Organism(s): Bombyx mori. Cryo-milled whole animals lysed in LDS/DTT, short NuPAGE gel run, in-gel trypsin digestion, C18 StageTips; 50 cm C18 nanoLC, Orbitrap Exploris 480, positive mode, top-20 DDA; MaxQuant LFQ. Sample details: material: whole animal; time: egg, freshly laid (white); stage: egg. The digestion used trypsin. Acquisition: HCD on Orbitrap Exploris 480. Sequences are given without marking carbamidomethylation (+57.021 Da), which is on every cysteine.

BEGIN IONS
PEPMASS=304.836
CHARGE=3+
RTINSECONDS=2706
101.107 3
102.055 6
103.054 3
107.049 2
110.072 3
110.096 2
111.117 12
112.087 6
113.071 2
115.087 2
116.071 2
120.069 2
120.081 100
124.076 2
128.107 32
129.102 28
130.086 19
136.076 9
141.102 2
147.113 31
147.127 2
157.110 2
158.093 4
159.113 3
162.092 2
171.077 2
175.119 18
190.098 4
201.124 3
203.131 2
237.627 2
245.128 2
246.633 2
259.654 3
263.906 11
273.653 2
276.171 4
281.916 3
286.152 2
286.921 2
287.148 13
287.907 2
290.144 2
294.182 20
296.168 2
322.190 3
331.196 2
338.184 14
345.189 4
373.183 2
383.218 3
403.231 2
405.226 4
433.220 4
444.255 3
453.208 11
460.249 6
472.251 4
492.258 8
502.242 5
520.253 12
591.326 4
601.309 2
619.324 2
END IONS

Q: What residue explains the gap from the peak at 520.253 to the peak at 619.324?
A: The gap equals 99.071 and corresponds to valine (V), which has a residue mass of 99.068.

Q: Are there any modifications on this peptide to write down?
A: No reportable modification.

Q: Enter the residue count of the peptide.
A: A total of 7 residues.

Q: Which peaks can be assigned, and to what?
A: 147.113 is y1, 294.182 is y2, 383.218 is y6 2+, 433.220 is b3, 520.253 is b4, 619.324 is b5, 129.102 is y1-H2O, 130.086 is y1-NH3, 276.171 is y2-H2O, 287.148 is b2-NH3, 502.242 is b4-H2O, 601.309 is b5-H2O, 405.226 is a3, 492.258 is a4, 591.326 is a5, 286.152 is int. RE, 373.183 is int. RES, 472.251 is int. RESV, 101.107 is imm(K), 102.055 is imm(E), 112.087 is imm(R-NH3), 120.081 is imm(F)

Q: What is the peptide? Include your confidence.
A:
1. FRESVFK (99%)